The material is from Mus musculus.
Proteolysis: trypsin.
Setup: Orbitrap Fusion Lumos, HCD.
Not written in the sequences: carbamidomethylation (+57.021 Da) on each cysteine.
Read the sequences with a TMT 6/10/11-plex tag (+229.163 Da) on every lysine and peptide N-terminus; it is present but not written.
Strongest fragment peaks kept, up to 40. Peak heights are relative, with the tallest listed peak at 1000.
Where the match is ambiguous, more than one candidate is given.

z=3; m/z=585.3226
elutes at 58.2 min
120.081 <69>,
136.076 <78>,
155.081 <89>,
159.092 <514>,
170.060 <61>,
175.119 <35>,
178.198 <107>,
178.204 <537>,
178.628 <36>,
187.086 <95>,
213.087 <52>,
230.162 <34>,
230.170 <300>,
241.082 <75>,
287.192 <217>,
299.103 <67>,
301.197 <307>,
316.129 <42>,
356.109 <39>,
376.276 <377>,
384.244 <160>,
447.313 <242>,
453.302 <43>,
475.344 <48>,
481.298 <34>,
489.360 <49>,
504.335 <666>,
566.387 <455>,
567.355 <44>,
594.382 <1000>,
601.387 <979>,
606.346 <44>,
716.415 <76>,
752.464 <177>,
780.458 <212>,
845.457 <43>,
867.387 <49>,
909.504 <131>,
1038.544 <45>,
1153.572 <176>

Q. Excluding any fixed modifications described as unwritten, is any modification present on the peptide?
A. No reportable modification.

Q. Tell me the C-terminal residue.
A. K (lysine).

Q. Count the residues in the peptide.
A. Its length is 12 residues.

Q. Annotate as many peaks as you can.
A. 376.276 (y1 +K); 447.313 (y2 +A); 504.335 (y3 +G); 601.387 (y4 +P); 301.197 (y4++); 716.415 (y5 +D); 845.457 (y6 +E); 287.192 (b1 +G); 384.244 (b2 +P); 481.298 (b3 +P); 594.382 (b4 +L); 780.458 (b5 +W); 909.504 (b6 +E); 1038.544 (b7 +E); 1153.572 (b8 +D); 453.302 (a3); 566.387 (a4); 752.464 (a5); 155.081 (PG internal); 213.087 (DP internal); 316.129 (WE internal); 159.092 (W immonium); 230.170 (intact tag)

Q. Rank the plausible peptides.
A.
- GPPLWEEDPGAK	0.99